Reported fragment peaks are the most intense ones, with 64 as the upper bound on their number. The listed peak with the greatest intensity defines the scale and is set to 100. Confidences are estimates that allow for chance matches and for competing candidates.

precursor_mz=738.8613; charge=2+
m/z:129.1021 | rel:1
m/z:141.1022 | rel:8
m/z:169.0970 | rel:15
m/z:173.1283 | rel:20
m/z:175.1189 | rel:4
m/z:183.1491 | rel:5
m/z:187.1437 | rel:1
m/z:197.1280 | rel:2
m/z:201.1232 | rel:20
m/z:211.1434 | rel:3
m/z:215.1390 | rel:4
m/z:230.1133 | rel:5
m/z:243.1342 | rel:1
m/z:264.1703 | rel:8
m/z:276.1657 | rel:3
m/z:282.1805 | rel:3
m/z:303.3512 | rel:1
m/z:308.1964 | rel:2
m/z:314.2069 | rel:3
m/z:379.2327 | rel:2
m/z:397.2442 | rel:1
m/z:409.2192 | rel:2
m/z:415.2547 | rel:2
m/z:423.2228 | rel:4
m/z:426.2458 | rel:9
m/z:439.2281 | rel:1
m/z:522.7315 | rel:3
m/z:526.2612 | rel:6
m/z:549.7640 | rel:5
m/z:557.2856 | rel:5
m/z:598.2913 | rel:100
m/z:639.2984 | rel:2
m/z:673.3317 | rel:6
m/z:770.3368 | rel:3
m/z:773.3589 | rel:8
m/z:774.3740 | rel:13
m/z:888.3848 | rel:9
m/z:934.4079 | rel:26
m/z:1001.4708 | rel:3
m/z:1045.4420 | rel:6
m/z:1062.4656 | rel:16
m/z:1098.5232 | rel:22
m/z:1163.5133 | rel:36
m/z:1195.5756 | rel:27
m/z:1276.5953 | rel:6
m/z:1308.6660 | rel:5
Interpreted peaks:
y_1 +R 175.12
y_2 +T 276.17
y_3 +Y 439.23
y_4 +S 526.26
y_5 +F 673.33
y_6 +T 774.37
y_7 +C[Carbamidomethyl] 934.41
y_8 +Q 1062.47
y_9 +T 1163.51
y_10 +I 1276.60
b_2 +SL 201.12
b_3 +I 314.21
b_4 +T 415.25
y_8-NH3 1045.44
y_8-H2O++ 522.73
b_4-H2O 397.24
a_2 173.13
Peptide matches:
1. SLITQC[Carbamidomethyl]TFSYTR, probability 0.99
Modified residues: carbamidomethylation on C6
Molecular formula: C64H101N17O21S
Theoretical neutral mass: 1475.7079 Da
Share of listed intensity explained: 40%
Likely co-fragmented peptide: APLPPIDSEMPPGR (2+), giving b_2 169.10, b_3 282.18, b_4 379.23, y_4 426.25, y_5 557.29, y_7 773.36, y_8 888.38, y_9 1001.47, y_10 1098.52, y_11 1195.58, y_12 1308.67

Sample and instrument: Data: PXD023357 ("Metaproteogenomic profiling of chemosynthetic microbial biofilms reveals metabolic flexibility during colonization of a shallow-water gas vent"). Protease for the digest: trypsin.